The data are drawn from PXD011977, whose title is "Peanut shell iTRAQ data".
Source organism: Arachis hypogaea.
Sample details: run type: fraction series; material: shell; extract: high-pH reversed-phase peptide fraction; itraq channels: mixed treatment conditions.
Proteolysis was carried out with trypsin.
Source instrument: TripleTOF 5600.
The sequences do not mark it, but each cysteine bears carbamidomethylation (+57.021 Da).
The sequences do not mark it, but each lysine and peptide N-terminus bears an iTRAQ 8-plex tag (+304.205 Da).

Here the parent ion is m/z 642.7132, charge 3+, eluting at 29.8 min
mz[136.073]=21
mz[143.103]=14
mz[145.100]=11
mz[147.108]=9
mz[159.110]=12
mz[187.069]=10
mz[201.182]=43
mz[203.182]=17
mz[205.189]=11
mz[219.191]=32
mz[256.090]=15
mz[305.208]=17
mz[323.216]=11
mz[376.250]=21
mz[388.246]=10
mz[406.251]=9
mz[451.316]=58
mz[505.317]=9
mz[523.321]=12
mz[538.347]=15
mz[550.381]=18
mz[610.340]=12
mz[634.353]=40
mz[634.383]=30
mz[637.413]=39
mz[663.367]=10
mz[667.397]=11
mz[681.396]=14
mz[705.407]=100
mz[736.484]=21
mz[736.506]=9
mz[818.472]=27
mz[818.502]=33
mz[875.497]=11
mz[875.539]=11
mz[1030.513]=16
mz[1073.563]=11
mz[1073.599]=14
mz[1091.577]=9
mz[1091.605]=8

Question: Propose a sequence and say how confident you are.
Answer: TVEAIGESVVSVK (confidence 99%)

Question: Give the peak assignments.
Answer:
int. GE	187.069
b1	406.251
y1	451.316
b2	505.317
y2	550.381
b3	634.383
y3	637.413
b4	705.407
y4	736.484
b5	818.502
b6	875.497
b8-H2O	1073.563
b8	1091.577
y8-NH3	1091.605

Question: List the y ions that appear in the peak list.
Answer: y1, y2, y3 and y4.

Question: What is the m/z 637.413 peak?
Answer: The annotation at m/z 637.413 is y3, which stands for the last 3 residues (SVK), charge 1+.